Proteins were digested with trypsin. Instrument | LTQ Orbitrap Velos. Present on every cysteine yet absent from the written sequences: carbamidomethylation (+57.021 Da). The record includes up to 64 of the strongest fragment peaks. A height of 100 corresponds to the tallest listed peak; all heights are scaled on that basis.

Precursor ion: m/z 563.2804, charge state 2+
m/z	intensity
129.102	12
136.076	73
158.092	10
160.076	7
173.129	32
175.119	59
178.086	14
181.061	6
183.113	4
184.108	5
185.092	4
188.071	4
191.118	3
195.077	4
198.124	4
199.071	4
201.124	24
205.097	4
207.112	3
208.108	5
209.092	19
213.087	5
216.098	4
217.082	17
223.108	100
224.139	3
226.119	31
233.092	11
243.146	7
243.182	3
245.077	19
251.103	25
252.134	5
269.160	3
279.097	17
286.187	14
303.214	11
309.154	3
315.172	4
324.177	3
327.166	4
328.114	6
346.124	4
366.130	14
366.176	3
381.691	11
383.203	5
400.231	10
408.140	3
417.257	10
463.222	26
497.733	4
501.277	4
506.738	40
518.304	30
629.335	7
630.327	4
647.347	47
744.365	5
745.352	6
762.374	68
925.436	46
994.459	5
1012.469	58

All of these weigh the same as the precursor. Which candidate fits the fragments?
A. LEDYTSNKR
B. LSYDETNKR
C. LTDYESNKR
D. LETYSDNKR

It's B: LSYDETNKR.

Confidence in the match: secure
Identified fragments: 136.076: immonium Y; 158.092: y1-NH3; 173.129: a2; 175.119: y1; 183.113: b2-H2O; 201.124: b2; 216.098: internal TN; 217.082: internal DE-CO; 223.108: internal SY-CO; 233.092: internal SY-H2O; 243.146: internal NK; 245.077: internal DE; 251.103: internal SY; 279.097: internal YD; 286.187: y2-NH3; 303.214: y2; 315.172: y5-H2O^2; 324.177: y5^2; 328.114: internal DET-H2O; 346.124: internal DET; 366.130: internal SYD; 381.691: y6^2; 400.231: y3-NH3; 408.140: internal YDE; 417.257: y3; 463.222: y7^2; 497.733: y8-H2O^2; 501.277: y4-NH3; 506.738: y8^2; 518.304: y4; 629.335: y5-H2O; 647.347: y5; 744.365: y6-H2O; 745.352: y6-NH3; 762.374: y6; 925.436: y7; 994.459: y8-H2O; 1012.469: y8